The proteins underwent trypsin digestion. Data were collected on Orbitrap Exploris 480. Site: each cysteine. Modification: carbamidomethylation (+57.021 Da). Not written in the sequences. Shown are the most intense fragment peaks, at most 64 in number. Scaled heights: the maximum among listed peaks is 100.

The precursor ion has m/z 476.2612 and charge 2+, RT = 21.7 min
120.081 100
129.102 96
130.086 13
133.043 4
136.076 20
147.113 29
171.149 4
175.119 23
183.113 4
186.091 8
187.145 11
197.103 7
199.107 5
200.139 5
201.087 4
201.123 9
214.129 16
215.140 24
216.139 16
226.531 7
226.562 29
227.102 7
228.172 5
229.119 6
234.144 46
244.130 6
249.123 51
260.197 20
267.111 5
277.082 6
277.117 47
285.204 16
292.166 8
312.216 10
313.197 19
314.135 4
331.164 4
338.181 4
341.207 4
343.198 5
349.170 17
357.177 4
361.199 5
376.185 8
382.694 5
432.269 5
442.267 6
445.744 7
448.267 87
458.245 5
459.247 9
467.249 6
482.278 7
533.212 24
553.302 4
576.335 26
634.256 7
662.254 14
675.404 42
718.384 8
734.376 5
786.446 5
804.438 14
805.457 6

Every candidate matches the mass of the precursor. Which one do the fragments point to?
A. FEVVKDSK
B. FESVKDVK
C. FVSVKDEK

A
b and y ions with a match: 9 for A, 4 for B and 2 for C.

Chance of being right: 0.99
Ion assignments:
ion	m/z
immonium F	120.08
y1-H2O	129.10
y1-NH3	130.09
y1	147.11
int EV-CO	201.12
int VK	228.17
int EV	229.12
y2	234.14
int KD	244.13
a2	249.12
b2	277.12
y3-H2O	331.16
int VKD	343.20
y3	349.17
b3	376.19
int VVKD	442.27
precursor-H2O^2	467.25
y5	576.34
y6	675.40
b6	718.38
y7-H2O	786.45
y7	804.44